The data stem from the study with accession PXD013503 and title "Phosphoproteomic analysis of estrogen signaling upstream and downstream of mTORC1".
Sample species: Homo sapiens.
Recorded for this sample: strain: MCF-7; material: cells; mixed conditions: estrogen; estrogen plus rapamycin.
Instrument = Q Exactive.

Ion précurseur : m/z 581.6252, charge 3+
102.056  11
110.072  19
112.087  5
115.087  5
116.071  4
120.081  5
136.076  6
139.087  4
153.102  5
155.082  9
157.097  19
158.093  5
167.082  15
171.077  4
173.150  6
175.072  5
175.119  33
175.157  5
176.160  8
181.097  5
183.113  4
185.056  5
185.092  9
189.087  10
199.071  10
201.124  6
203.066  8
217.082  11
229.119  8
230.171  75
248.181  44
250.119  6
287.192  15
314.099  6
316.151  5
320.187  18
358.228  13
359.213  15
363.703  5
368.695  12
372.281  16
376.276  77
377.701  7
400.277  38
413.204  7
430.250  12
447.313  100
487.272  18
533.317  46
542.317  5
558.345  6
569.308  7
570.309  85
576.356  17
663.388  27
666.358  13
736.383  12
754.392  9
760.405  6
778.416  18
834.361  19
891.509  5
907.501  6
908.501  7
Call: (+229.16)-EAGT(+79.97)PSLDSEAK(+229.16), secure
Modified residues: a TMT 6/10/11-plex tag on the N-terminus, phosphorylation on T4 and a TMT 6/10/11-plex tag on K12
Chemical formula: C65[13C]8H122N15[15N]2O29P
Monoisotopic mass: 1741.8541 Da
Precursor error: -0.2 ppm
Intensity explained: 60%
Cleavages seen: 8 of 11
Protein match: B-cell CLL/lymphoma 9-like protein (BCL9L, Q86UU0)
Residues: 126-137
Taxon: Homo sapiens
Order taken from the database: T4-L7
Explained peaks: 447.313 is y2, 570.309 is b4-H3PO4, 376.276 is y1, 230.171 is intact tag, 663.388 is y4, 834.361 is b6-H2O, 157.097 is internal-PS-CO, 487.272 is b3, 778.416 is y5, 576.356 is y3, 167.082 is internal-PS-H2O, 359.213 is b1, 430.250 is b2, 217.082 is internal-SE, 102.056 is imm. E, 199.071 is internal-SE-H2O, 189.087 is internal-SE-CO, 185.092 is internal-PS, 754.392 is b6-H3PO4, 203.066 is internal-DS, 229.119 is internal-LD, 413.204 is internal-PSLD, 558.345 is y3-H2O, 760.405 is y5-H2O, 201.124 is internal-SL, 175.072 is internal-DS-CO, 316.151 is internal-SLD, 185.056 is internal-DS-H2O, 183.113 is internal-SL-H2O